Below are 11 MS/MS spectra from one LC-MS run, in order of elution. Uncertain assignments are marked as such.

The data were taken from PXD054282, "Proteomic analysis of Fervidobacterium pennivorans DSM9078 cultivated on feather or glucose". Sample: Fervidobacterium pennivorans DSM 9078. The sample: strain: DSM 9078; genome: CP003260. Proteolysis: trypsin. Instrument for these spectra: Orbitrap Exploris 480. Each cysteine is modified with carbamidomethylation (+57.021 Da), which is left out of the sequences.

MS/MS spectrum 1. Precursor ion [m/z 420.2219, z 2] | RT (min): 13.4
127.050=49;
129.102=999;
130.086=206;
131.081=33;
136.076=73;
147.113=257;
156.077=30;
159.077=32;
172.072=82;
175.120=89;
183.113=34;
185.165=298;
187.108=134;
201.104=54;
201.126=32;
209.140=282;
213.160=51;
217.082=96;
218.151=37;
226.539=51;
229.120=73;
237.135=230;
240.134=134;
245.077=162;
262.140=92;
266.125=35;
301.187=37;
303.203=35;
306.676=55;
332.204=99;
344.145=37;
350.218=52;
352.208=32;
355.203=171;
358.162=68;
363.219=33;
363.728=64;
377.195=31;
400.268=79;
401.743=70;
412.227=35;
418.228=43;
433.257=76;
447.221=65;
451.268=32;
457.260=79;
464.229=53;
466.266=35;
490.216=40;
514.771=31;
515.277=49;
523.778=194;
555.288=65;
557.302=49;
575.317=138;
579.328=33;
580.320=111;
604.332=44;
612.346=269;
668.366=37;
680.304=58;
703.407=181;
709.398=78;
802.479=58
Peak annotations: 129.10 [y1-H2O] | 147.11 [y1] | 130.09 [y1-NH3] | 172.07 [b2] | 555.29 [y5] | 201.10 [y4-NH3++] | 418.23 [y4] | 668.37 [y6] | 303.20 [y3]
Leading candidate: GNLHDGVK (good)
Error: -0.6 ppm
Backbone bonds with an ion: 5 of 7
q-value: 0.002
Precursor neutral mass: 838.429 Da
Residues the ladder does not order: G1-N2, G6-V7
Likely interfering peptide: VIDEVKKDNAK (3+, m/z 420.24): 213.16 [b2] | 218.15 [y2] | 447.22 [y4] | 575.32 [y5] | 703.41 [y6] | 802.48 [y7]

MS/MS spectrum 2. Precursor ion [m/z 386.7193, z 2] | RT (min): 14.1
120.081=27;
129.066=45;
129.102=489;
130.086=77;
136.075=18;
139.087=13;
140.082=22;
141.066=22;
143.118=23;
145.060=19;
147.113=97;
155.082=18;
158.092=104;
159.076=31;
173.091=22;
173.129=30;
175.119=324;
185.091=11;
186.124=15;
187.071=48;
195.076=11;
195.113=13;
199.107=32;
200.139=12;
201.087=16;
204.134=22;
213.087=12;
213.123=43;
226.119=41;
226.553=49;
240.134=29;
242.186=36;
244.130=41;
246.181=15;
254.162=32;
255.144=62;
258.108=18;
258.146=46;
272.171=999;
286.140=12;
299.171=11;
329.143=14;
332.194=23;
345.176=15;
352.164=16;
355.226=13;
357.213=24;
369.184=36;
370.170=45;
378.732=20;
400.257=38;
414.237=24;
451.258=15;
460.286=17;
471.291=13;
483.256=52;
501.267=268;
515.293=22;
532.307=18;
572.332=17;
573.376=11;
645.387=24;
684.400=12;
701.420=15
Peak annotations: none
Leading candidate: no peptide assigned
Precursor neutral mass: 771.424 Da

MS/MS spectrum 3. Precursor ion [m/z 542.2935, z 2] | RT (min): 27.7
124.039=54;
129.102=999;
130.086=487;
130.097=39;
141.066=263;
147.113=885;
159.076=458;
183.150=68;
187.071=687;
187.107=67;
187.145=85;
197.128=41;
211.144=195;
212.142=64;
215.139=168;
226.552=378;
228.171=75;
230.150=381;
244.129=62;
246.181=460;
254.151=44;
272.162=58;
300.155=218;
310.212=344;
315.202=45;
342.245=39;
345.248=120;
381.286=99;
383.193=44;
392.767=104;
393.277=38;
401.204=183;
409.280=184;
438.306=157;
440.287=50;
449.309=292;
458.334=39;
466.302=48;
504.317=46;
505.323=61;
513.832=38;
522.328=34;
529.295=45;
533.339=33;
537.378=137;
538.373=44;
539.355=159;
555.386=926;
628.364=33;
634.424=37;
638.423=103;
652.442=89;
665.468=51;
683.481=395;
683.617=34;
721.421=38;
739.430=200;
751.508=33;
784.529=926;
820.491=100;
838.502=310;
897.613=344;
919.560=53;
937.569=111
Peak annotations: none
Leading candidate: no reliable match
Precursor neutral mass: 1082.572 Da

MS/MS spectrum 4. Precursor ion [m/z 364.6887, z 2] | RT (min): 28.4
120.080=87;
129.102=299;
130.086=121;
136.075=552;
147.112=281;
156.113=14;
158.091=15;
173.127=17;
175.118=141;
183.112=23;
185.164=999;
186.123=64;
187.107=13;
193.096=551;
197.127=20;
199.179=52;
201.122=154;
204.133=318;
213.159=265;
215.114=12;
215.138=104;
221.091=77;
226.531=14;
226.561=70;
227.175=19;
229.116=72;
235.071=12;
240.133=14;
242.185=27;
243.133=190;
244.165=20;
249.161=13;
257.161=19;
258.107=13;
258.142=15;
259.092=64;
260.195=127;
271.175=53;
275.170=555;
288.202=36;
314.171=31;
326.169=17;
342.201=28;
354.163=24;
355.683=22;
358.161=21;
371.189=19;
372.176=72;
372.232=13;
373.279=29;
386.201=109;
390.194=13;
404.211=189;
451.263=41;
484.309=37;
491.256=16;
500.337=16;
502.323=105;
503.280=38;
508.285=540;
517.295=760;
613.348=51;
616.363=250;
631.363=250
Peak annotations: none
Leading candidate: not identified
Precursor neutral mass: 727.363 Da

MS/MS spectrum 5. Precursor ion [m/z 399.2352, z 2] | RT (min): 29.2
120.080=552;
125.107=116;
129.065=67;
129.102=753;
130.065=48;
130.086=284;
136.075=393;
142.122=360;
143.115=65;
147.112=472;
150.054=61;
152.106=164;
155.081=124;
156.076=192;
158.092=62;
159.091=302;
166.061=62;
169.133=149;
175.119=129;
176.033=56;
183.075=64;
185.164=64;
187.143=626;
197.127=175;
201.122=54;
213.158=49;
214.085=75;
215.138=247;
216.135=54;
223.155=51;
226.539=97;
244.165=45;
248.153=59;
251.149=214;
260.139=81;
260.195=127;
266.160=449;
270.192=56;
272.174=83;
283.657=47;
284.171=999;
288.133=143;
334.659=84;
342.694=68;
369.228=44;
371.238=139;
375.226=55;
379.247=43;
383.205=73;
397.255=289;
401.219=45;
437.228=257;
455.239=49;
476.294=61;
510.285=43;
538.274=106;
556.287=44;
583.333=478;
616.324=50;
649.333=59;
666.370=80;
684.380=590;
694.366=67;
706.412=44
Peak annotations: none
Leading candidate: no peptide assigned
Precursor neutral mass: 796.456 Da

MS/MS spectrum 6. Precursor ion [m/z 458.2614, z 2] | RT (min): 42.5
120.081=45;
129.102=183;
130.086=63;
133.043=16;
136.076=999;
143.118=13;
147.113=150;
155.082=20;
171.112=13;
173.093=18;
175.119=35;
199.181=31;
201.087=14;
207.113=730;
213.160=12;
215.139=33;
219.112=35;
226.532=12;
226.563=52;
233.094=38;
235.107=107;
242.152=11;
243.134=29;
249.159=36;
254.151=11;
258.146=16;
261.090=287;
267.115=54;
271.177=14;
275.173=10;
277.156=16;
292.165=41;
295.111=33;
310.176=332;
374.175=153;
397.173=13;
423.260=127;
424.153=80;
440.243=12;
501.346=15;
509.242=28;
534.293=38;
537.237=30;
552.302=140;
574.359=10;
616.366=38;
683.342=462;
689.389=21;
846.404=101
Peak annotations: 129.10 [y1-H2O] | 147.11 [y1] | 130.09 [y1-NH3] | 616.37 [y5] | 173.09 [a2] | 258.15 [y2-NH3] | 201.09 [b2] | 397.17 [b4-H2O] | 275.17 [y2]
Leading candidate: EAVDLLQK (good)
Error: +1.0 ppm
Backbone bonds with an ion: 4 of 7
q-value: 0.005
Precursor neutral mass: 914.508 Da
Residues the ladder does not order: E1-A2, D4-L6
Likely interfering peptide: AYMEIYK (2+, m/z 459.23): 235.11 [b2] | 310.18 [y2] | 423.26 [y3] | 552.30 [y4] | 683.34 [y5] | 846.40 [y6]

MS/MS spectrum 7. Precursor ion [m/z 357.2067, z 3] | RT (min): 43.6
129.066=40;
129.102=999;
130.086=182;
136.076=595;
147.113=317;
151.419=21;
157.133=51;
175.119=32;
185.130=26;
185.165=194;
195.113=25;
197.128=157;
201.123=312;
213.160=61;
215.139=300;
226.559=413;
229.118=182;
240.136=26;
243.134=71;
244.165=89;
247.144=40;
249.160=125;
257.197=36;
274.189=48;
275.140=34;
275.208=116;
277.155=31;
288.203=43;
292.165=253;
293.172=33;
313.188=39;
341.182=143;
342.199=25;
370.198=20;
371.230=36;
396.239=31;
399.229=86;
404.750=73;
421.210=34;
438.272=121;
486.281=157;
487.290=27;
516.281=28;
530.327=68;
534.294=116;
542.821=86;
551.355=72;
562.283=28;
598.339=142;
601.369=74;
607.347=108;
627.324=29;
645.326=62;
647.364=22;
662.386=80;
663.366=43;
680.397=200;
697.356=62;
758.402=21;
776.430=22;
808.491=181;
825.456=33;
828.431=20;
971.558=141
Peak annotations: none
Leading candidate: unidentified
Precursor neutral mass: 1068.598 Da

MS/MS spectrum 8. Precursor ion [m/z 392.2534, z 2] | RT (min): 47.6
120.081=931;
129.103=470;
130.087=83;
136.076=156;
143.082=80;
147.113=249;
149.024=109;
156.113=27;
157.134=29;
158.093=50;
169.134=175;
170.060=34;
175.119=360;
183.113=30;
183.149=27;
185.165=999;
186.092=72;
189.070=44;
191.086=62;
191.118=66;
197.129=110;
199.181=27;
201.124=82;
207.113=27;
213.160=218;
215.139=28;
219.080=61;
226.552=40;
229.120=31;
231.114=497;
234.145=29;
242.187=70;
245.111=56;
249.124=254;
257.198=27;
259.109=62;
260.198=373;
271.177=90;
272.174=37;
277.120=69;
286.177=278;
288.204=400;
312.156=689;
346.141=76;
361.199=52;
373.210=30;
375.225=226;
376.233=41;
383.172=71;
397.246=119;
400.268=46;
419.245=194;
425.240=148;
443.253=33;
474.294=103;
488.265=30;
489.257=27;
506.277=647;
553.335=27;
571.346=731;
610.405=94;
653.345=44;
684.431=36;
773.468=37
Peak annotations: 185.17 [a2] | 571.35 [y5] | 312.16 [internal-PVD] | 129.10 [y1-H2O] | 260.20 [y2] | 286.18 [y5++] | 147.11 [y1] | 375.23 [y3] | 213.16 [b2] | 425.24 [internal-LPVD] | 474.29 [y4] | 130.09 [y1-NH3] | 242.19 [y2-H2O] | 684.43 [y6] | 553.34 [y5-H2O]
Leading candidate: VLPVDLK (firm)
Error: +2.6 ppm
Backbone bonds with an ion: 6 of 6
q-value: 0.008
Precursor neutral mass: 782.492 Da
Residues the ladder does not order: none

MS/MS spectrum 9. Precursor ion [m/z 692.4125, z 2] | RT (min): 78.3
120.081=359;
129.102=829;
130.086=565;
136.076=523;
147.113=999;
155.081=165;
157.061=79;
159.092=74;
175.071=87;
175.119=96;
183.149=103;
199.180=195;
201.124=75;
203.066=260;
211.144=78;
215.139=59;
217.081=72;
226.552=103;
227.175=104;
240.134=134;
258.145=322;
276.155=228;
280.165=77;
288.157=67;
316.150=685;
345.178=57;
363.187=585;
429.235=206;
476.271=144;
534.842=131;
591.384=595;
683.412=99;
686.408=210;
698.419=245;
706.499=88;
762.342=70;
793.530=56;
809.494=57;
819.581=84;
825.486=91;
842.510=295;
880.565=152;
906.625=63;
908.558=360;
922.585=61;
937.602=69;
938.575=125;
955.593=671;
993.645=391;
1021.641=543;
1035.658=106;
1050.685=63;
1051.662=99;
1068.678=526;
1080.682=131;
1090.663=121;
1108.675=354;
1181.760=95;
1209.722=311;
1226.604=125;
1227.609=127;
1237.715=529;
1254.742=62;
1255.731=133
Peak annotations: none
Leading candidate: no peptide assigned
Precursor neutral mass: 1382.810 Da

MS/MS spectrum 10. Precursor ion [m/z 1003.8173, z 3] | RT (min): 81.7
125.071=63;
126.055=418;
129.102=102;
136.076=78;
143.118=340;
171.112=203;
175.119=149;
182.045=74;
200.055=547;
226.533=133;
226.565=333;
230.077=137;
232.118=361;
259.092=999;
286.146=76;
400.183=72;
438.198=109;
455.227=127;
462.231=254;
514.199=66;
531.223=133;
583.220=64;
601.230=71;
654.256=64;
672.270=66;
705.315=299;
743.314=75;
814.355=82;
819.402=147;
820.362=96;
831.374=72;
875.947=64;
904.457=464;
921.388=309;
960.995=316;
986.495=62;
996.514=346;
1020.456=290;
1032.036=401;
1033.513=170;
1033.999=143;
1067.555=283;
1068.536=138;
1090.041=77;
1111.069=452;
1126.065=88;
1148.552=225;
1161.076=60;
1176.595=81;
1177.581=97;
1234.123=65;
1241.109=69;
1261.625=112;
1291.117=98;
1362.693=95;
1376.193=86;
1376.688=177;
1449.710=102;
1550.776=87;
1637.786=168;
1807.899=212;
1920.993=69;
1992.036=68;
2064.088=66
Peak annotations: none
Leading candidate: unknown
Precursor neutral mass: 3008.430 Da

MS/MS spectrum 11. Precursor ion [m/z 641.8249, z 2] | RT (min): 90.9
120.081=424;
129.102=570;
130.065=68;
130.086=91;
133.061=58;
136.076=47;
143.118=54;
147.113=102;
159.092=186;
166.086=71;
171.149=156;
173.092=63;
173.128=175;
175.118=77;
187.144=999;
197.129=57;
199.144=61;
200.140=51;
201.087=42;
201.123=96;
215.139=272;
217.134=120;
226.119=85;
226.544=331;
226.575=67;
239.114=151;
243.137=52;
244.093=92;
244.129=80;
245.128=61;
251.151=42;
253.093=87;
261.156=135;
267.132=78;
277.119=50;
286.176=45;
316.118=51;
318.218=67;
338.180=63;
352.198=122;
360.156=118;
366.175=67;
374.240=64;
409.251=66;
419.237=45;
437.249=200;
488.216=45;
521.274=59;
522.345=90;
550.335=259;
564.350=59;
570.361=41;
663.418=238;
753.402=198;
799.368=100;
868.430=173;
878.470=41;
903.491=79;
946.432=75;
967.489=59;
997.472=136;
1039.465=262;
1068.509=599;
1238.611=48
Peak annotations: 187.14 [a2] | 1068.51 [y9] | 120.08 [imm F] | 215.14 [b2] | 753.40 [y6] | 868.43 [y7] | 997.47 [y8] | 175.12 [y1] | 197.13 [b2-H2O] | 286.18 [b3]
Leading candidate: TIAEDLGNFFR (good)
Error: -0.1 ppm
Backbone bonds with an ion: 5 of 10
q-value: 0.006
Precursor neutral mass: 1281.635 Da
Residues the ladder does not order: T1-I2, L6-F10